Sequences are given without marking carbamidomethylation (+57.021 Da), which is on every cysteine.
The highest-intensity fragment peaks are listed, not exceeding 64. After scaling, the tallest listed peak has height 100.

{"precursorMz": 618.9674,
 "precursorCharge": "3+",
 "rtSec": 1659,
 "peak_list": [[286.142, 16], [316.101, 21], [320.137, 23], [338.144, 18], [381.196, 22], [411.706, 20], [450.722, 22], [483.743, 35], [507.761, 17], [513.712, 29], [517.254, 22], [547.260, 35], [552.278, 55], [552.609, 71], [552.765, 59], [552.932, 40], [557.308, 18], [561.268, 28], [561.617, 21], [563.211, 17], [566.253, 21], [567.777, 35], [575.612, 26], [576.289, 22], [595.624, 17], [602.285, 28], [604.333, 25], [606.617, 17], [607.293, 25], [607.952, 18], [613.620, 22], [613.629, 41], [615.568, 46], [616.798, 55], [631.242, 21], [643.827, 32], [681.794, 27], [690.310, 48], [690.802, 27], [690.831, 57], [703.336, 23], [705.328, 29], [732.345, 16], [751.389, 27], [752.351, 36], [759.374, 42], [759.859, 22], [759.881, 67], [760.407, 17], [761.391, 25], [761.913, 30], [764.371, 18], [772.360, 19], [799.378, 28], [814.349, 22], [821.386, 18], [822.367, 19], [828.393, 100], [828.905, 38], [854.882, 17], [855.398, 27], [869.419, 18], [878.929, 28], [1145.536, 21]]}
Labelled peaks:
752.351  y7
759.374  y13^2
338.144  b3 +AEH
566.253  b5 +LD
869.419  b7 +RF
483.743  b8^2 +P
552.278  b9^2 +H
616.798  b10^2 +E
854.882  b15^2
320.137  b3-H2O
705.328  b6-NH3
759.881  y13^2 isotope
Proposed peptide: AEHLDRFPHEFSGGQK (confidence 0.90)
Modifications: none
Elemental formula: C82H119N25O25
Monoisotopic mass: 1853.8809 Da
Error: -0.3 ppm
Cleavages seen: 7 of 15
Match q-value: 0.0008
Source protein: Glucose import ATP-binding protein GlcV (NEF87_000727, A0ABY6HNI6)
Measured neutral mass: 1853.880 Da
Stretches of unproven order: A1-H3, L4-D5, R6-F7, F11-Q15

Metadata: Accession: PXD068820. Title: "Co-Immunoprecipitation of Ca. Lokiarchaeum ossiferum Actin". Sample source (organism): Candidatus Lokiarchaeum ossiferum. Sample conditions: material: formaldehyde-crosslinked cell lysate; treatment: IgG beads (control); extract: immunoprecipitation, on-bead digest. Digest: trypsin. Acquisition was done on timsTOF HT.